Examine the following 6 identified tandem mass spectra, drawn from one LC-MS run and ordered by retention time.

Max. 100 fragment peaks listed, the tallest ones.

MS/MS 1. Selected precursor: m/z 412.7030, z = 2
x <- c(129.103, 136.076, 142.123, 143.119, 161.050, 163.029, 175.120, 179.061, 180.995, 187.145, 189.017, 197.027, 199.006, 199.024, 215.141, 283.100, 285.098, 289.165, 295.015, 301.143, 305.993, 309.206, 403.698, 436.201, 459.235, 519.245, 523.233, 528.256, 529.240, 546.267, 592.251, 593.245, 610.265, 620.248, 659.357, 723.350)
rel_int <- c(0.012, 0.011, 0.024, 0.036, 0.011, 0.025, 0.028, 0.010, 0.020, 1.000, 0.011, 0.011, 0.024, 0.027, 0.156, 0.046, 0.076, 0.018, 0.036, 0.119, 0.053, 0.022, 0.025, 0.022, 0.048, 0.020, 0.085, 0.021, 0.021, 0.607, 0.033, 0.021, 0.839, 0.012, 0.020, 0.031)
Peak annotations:
175.120,y1
289.165,y2
436.201,y3
523.233,y4
610.265,y5
723.350,y6
215.141,b2
459.235,y4-CH4SO
546.267,y5-CH4SO
592.251,y5-H2O
593.245,y5-NH3
659.357,y6-CH4SO
187.145,a2
403.698,parent-H2O++
Potential peptides:
1. TLSSM[+15.9949]NR | 99%
Monoisotopic mass: 823.3858 Da

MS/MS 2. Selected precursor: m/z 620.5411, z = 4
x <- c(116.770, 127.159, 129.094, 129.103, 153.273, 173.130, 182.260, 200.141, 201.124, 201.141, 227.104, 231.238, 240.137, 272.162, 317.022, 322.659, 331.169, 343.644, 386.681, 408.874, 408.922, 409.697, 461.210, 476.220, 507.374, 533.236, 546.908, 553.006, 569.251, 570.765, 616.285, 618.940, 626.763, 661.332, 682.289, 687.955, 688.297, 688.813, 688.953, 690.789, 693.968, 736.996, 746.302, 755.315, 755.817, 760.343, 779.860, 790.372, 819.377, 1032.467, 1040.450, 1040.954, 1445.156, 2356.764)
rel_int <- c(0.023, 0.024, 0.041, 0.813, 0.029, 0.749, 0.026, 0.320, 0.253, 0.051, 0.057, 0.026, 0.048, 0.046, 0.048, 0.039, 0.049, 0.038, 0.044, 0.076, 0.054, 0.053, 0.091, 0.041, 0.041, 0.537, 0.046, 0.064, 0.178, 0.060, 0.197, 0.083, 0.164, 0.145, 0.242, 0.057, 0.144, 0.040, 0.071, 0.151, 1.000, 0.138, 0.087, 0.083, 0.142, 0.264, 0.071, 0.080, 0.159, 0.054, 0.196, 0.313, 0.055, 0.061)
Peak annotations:
476.220,y4
533.236,y5
661.332,y6
331.169,y6++
790.372,y7
461.210,y8++
569.251,y10++
626.763,y11++
690.789,y12++
755.315,y13++
1040.450,y18++
693.968,y18+++
760.343,y20+++
201.124,b2
272.162,b3
779.860,b14++
322.659,y6-NH3++
386.681,y7-H2O++
682.289,y12-NH3++
746.302,y13-H2O++
173.130,a2
616.285,parent-NH3++++
200.141,int AK
227.104,int PE
755.817,y13++ 13C
1040.954,y18++ 13C
Potential peptides:
1. SLAKPETDKEQDSEMEKGGRED | 99%
Monoisotopic mass: 2478.1180 Da

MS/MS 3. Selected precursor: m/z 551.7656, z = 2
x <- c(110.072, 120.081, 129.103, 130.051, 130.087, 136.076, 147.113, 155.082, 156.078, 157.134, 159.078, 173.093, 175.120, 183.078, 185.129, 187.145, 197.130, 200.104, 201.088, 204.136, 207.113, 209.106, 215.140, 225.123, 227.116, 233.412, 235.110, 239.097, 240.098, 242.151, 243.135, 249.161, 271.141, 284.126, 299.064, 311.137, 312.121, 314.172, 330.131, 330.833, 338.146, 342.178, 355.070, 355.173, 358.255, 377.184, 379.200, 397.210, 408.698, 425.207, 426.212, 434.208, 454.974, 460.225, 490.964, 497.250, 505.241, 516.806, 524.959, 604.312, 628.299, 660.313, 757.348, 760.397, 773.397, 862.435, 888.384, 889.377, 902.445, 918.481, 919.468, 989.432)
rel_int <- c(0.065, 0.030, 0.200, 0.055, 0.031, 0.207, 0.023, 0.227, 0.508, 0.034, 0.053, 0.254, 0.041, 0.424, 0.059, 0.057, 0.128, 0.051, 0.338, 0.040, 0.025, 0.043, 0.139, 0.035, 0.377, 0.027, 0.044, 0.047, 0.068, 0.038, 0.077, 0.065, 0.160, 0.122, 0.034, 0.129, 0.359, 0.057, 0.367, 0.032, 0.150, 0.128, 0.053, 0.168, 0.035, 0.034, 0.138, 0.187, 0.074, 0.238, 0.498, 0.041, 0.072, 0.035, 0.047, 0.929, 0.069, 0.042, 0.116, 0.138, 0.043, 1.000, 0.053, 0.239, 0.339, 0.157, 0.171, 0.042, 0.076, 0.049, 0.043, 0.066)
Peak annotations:
156.078,y1
227.116,y2
355.173,y3
426.212,y4
497.250,y5
660.313,y6
773.397,y7
902.445,y8
201.088,b2
330.131,b3
209.106,y2-H2O
338.146,y3-NH3
183.078,b2-H2O
312.121,b3-H2O
425.207,b4-H2O
173.093,a2
200.104,int AQ
207.113,int YA-CO
215.140,int Q[+0.9840]L-CO
235.110,int YA
243.135,int Q[+0.9840]L
271.141,int AAQ
314.172,int AQ[+0.9840]L
342.178,int AAQA
434.208,int YAAQ
110.072,imm H
136.076,imm Y
Potential peptides:
1. EAQ[+0.9840]LYAAQAH | 99%
Monoisotopic mass: 1101.5091 Da

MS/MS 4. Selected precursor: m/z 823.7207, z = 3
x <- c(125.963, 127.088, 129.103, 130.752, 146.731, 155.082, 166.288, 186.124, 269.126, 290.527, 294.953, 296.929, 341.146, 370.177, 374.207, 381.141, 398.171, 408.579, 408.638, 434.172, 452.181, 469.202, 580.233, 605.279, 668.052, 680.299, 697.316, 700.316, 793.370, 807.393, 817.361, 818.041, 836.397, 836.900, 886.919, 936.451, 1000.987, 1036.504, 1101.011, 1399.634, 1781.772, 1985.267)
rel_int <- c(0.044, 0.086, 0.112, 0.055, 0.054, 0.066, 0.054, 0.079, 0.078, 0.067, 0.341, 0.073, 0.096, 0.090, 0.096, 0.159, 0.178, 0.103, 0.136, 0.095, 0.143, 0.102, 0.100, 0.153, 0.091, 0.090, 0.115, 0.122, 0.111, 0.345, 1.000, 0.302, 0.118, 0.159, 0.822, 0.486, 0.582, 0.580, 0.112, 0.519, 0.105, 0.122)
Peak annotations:
605.279,y5
817.361,y7
1399.634,y12
700.316,y12++
836.397,y15++
886.919,y16++
936.451,y17++
1000.987,y18++
1036.504,y19++
1101.011,y20++
155.082,b2
269.126,b3
398.171,b4
469.202,b5
697.316,b7
129.103,y1-H2O
381.141,b4-NH3
452.181,b5-NH3
580.233,b6-H2O
680.299,b7-NH3
127.088,a2
370.177,a4
818.041,parent-NH3+++
186.124,int GK
341.146,int PNE
374.207,int TSGK
836.900,y15++ 13C
Potential peptides:
1. GPNEAEVTSGKPEQEVPDAEEEK | 90%
Monoisotopic mass: 2468.1191 Da

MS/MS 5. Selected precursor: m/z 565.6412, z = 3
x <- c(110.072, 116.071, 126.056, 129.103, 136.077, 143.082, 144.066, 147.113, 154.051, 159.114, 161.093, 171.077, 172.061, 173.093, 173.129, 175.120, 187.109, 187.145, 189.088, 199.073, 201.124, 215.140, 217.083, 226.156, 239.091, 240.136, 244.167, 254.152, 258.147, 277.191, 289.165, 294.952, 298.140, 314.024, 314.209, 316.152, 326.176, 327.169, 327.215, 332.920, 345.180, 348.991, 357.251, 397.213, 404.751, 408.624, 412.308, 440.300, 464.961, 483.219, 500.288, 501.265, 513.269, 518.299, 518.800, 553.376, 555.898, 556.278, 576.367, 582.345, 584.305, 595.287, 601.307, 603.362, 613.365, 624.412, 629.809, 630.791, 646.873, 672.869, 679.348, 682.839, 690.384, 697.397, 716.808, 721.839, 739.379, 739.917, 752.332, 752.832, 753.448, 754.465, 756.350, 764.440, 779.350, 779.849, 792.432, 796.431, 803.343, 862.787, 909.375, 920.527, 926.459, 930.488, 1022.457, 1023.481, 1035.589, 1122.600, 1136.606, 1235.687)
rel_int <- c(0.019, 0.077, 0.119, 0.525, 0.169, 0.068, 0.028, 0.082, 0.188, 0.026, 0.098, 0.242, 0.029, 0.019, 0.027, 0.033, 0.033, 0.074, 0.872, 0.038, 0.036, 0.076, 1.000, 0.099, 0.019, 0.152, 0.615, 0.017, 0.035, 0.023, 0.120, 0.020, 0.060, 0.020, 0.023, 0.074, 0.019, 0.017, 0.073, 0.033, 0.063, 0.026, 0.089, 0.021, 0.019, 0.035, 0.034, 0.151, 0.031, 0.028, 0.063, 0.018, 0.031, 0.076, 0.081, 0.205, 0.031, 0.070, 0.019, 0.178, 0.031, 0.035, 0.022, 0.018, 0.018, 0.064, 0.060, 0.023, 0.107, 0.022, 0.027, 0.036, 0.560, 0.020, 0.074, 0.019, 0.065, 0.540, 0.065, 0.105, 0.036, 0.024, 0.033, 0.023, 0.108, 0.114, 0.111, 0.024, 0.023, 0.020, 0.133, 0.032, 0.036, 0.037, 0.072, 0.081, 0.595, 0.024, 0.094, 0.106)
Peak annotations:
147.113,y1
244.167,y2
357.251,y3
553.376,y5
277.191,y5++
624.412,y6
753.448,y7
1035.589,y10
518.299,y10++
582.345,y11++
646.873,y12++
690.384,y13++
739.917,y14++
217.083,b2
316.152,b3
129.103,y1-H2O
226.156,y2-H2O
920.527,y9-H2O
199.073,b2-H2O
298.140,b3-H2O
189.088,a2
159.114,int VS-CO
187.109,int VS
240.136,int EK-H2O
258.147,int EK
327.169,int SEK-H2O
345.180,int SEK
397.213,int EAPV
483.219,int PGQEA
518.800,y10++ 13C
Potential peptides:
1. SEVSEKPGQEAPVLPK | 99%
Monoisotopic mass: 1693.8887 Da

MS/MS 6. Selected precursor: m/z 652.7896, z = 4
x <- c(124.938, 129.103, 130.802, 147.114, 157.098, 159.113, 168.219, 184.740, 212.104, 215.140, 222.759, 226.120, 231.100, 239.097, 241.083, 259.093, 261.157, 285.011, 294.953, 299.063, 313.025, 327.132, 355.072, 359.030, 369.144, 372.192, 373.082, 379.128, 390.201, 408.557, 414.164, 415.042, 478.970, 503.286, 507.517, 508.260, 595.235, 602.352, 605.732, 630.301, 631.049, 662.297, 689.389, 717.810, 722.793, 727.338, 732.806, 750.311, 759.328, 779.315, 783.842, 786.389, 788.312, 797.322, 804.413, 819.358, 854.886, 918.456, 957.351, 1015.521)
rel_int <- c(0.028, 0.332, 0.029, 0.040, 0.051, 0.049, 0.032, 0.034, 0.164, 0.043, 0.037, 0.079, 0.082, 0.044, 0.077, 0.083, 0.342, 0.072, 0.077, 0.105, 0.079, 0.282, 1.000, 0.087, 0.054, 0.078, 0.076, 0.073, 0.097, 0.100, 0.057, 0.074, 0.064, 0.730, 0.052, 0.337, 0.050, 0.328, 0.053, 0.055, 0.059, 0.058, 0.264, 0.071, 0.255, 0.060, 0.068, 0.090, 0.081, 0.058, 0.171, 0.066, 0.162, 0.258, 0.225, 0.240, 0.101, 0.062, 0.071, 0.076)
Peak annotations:
147.114,y1
261.157,y2
390.201,y3
503.286,y4
602.352,y5
689.389,y6
804.413,y7
918.456,y8
1015.521,y9
508.260,y9++
259.093,b2
797.322,b13++
129.103,y1-H2O
372.192,y3-H2O
241.083,b2-H2O
957.351,b8-H2O
722.793,b12-H2O++
788.312,b13-H2O++
231.100,a2
212.104,int PN
327.132,int PND
414.164,int PNDS
Potential peptides:
1. EEDDKENDKTEEMPNDSVLENK | 90%
Monoisotopic mass: 2607.1130 Da

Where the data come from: Species: Homo sapiens. The spectra were recorded with HCD fragmentation.